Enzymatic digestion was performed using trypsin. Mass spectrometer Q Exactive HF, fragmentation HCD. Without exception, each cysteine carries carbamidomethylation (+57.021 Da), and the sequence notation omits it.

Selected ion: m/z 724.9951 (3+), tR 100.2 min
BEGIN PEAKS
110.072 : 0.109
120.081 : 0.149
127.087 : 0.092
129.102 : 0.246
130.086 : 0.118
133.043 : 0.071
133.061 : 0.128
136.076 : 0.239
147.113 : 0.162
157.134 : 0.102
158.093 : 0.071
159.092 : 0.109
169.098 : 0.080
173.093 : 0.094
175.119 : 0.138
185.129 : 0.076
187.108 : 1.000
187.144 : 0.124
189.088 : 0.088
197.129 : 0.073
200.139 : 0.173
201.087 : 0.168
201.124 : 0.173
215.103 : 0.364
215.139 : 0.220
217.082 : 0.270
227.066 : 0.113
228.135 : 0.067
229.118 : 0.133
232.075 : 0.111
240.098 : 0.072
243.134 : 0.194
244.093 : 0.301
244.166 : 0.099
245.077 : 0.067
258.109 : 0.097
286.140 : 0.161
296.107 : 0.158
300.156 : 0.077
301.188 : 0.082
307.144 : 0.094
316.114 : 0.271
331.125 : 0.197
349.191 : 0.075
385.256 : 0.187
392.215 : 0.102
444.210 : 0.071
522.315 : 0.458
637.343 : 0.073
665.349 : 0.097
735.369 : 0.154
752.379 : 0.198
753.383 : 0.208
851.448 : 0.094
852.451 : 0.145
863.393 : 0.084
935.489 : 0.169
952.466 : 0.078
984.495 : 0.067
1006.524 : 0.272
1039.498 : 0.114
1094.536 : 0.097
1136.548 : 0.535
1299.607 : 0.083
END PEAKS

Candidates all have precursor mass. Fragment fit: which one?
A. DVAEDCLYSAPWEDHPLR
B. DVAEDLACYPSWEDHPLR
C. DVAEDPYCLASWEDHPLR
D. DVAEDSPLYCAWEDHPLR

Best fit: B
b and y ion matches: 7 for A, 10 for B, 8 for C and 7 for D.

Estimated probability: 99%
Identified fragments: 110.07 Imm-H; 133.04 Imm-C(cam); 136.08 Imm-Y; 158.09 y1-NH3; 159.09 Imm-W; 175.12 y1; 187.11 a2; 215.10 b2; 286.14 b3; 300.16 int VAE; 316.11 int AED; 385.26 y3; 522.32 y4; 637.34 y5; 952.47 y7; 1039.50 y8; 1136.55 y9; 1299.61 y10
Likely interfering peptide: ELVSSTVSGAQEMVSSSVSSAK (3+), giving 147.11 y1; 243.13 b2; 392.22 y4; 665.35 y7; 752.38 y8; 851.45 y9